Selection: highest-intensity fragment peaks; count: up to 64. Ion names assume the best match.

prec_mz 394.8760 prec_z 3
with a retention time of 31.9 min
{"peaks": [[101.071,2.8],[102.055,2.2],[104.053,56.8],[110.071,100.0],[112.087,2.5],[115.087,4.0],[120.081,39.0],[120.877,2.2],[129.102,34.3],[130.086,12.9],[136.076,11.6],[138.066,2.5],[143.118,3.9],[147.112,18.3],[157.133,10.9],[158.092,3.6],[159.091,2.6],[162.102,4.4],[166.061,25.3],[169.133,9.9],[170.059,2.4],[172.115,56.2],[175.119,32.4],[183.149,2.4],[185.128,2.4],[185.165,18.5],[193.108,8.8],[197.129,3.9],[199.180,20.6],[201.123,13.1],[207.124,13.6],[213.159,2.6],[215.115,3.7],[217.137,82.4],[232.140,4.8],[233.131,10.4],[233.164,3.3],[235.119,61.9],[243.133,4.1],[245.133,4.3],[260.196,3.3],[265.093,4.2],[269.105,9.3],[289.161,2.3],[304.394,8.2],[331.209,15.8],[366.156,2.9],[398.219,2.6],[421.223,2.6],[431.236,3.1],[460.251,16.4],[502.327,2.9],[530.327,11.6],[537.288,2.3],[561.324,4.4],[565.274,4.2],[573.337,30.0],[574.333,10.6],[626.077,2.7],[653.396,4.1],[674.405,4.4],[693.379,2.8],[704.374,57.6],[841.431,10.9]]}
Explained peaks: y1 +R (175.119); y2 +G (232.140); y3 +V (331.209); y4 +E (460.251); y5 +I (573.337); y6 +M (704.374); y7 +H (841.431); y7^2+ (421.223); b2 +ML (245.133); y1-NH3 (158.092); y2-NH3 (215.115); a2 (217.137); int. PH-CO (207.124); int. PH (235.119); int. IE (243.133); int. HM (269.105); int. PHM (366.156); immonium E (102.055); immonium M (104.053); immonium H (110.071); immonium R-NH3 (112.087)
Peptide: MLPHMIEVGR, very high
Molecular formula: C51H87N15O13S2; Monoisotopic mass: 1181.6049 Da; Error: +1.1 ppm; Explained intensity: 56%; Backbone bonds with an ion: 8 of 9; Order not fixed by the main ion series: M1-L2

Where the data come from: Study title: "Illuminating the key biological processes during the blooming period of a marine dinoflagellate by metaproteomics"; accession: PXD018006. The material is from Prorocentrum donghaiense. Recorded for this sample: material: cells (field phytoplankton); setting: coastal sea, dinoflagellate bloom area; extract: tryptic peptides, high-pH reversed-phase fraction. Peptides were produced with trypsin as the protease. Mass spectrometer Q Exactive HF, fragmentation HCD.